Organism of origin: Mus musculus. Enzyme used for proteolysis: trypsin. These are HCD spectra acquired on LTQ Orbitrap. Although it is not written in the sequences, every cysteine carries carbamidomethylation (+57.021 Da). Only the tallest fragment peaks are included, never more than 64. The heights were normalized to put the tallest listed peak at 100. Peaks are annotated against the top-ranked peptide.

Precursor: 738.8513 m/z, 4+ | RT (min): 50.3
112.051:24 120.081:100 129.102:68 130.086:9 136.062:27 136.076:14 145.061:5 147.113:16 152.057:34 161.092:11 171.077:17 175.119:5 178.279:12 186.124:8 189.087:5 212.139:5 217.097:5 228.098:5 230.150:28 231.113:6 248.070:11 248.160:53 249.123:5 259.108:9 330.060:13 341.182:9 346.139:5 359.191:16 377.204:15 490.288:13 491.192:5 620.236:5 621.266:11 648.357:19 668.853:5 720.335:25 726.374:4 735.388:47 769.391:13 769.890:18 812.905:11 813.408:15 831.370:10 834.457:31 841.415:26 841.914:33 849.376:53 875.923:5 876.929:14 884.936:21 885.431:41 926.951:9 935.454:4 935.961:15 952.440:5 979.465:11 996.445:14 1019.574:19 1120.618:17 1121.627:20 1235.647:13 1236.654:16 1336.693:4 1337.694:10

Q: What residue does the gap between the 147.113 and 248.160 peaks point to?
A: The interval measures 101.047 and matches threonine (T), residue mass 101.048.

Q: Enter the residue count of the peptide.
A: Its length is 29 residues.

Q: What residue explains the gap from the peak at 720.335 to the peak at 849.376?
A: The residue matching the gap of 129.041 is glutamate (E), residue mass 129.043.

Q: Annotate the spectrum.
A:
m/z 147.113: y1
m/z 248.160: y2
m/z 377.204: y3
m/z 490.288: y4
m/z 648.357: y6
m/z 735.388: y7
m/z 834.457: y8
m/z 1019.574: y10
m/z 1120.618: y11
m/z 1235.647: y12
m/z 1336.693: y13
m/z 668.853: y13^2
m/z 769.391: y15^2
m/z 812.905: y16^2
m/z 841.415: y17^2
m/z 884.936: y18^2
m/z 935.454: y19^2
m/z 230.150: b2
m/z 621.266: b6
m/z 720.335: b7
m/z 849.376: b8
m/z 996.445: b9
m/z 129.102: y1-H2O
m/z 130.086: y1-NH3
m/z 359.191: y3-H2O
m/z 875.923: y18-H2O^2
m/z 926.951: y19-NH3^2
m/z 212.139: b2-H2O
m/z 831.370: b8-H2O
m/z 145.061: internal SG
m/z 161.092: internal ST-CO
m/z 171.077: internal ST-H2O
m/z 186.124: internal GK
m/z 189.087: internal ST
m/z 248.070: internal SC
m/z 120.081: immonium F
m/z 769.890: y15^2 isotope
m/z 813.408: y16^2 isotope
m/z 841.914: y17^2 isotope
m/z 885.431: y18^2 isotope
m/z 1121.627: y11 isotope
m/z 1236.654: y12 isotope

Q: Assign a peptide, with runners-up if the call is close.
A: TKSCSGVEFSTSGSSNTDTGKVSGTLETK (high, 99%)

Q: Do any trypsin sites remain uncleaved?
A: Yes, 2: after K2 and K21.

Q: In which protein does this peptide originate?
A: Non-selective voltage-gated ion channel VDAC2 (Vdac2, Q60930), residues 45 to 73.